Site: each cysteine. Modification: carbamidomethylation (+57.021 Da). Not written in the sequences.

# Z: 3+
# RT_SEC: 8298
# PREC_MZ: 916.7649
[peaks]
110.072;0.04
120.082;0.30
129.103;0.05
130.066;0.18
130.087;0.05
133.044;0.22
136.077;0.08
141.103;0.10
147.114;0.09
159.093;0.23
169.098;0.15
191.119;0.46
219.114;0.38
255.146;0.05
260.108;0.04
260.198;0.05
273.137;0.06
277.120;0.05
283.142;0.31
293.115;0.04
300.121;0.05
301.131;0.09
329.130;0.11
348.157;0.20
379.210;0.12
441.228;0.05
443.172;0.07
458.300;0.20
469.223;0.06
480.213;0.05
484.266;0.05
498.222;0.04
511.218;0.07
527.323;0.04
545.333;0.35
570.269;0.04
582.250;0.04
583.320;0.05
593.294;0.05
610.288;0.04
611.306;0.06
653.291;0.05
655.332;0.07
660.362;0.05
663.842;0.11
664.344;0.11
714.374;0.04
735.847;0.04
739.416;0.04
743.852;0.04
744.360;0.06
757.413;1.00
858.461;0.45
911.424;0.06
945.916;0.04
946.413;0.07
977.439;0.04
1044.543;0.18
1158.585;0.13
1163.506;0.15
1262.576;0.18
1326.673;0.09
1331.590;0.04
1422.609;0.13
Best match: AFQ[Deamidated]YVETHGEVCPANWTPDSPTIK (0.99)
Modified residues: deamidation on Q3; Share of listed intensity explained: 90%; Backbone bonds with an ion: 17 of 23; Taxon: Homo sapiens; Observed mass: 2747.273 Da; Order not shown by the fragments: A1-F2, E6-H8, G9-E10, P13-A14, P21-T22
Labelled peaks:
110.072 immonium H
120.082 immonium F
129.103 y1-H2O
130.087 y1-NH3
133.044 immonium C(cam)
136.077 immonium Y
141.103 internal-PA-CO
147.114 y1
159.093 immonium W
169.098 internal-PA
191.119 a2
219.114 b2
260.108 internal-VC
260.198 y2
273.137 internal-NW-CO
277.120 internal-FQ[Deamidated]
283.142 internal-PAN
293.115 internal-Q[Deamidated]Y
300.121 internal-PDS
301.131 internal-NW
329.130 internal-CPA
348.157 b3
379.210 y7^2
443.172 internal-CPAN
458.300 y4
469.223 internal-PANW
498.222 internal-PDSPT
511.218 b4
527.323 y5-H2O
545.333 y5
570.269 internal-PANWT
610.288 b5
611.306 internal-PDSPTI
655.332 y12-NH3^2
660.362 y6
663.842 y12^2
664.344 y12^2 iso1
743.852 y13^2
744.360 y13^2 iso1
757.413 y7
858.461 y8
945.916 b16^2
946.413 b16^2 iso1
977.439 b8
1044.543 y9
1158.585 y10
1163.506 b10
1262.576 b11
1326.673 y12
1422.609 b12

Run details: This sample is of Homo sapiens origin. Proteolysis was carried out with trypsin. Method used for fragmentation: HCD.